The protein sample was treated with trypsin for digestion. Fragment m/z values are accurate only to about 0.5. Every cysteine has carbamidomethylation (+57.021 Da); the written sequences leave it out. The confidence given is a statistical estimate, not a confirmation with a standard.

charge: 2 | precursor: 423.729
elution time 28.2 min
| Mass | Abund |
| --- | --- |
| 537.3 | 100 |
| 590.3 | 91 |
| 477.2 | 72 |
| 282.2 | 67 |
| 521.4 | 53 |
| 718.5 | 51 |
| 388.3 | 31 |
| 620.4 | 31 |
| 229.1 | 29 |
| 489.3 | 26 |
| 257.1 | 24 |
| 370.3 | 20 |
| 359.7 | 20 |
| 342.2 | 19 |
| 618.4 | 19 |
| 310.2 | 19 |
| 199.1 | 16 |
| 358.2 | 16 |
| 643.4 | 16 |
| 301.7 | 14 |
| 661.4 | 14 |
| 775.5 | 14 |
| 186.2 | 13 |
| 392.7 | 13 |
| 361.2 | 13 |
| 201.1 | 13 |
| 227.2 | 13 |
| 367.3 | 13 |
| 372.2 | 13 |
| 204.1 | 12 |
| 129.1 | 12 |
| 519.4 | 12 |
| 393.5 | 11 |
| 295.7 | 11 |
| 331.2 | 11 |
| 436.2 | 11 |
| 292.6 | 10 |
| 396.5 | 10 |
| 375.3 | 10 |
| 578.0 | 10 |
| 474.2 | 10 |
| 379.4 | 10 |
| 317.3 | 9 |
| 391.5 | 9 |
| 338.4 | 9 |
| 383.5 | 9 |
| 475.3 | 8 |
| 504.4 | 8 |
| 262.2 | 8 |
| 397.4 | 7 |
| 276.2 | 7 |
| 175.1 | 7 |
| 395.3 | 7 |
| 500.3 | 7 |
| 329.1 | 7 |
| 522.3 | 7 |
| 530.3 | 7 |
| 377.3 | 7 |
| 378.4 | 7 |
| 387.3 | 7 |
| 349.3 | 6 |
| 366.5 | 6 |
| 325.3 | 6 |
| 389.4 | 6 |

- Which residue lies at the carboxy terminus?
  Lysine, written K.

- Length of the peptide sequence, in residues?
  Peptide length = 9 residues.

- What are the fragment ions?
  129.1 [b2] | 186.2 [b3] | 204.1 [y2] | 257.1 [b4] | 295.7 [y5 2+] | 317.3 [y3] | 331.2 [y6 2+] | 359.7 [y7 2+] | 370.3 [b5] | 388.3 [y8 2+] | 477.2 [y4] | 530.3 [b6] | 590.3 [y5] | 643.4 [b7] | 661.4 [y6] | 718.5 [y7] | 775.5 [y8]

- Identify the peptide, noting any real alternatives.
  AGGAICLGK, 0.99

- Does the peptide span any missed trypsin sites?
  None.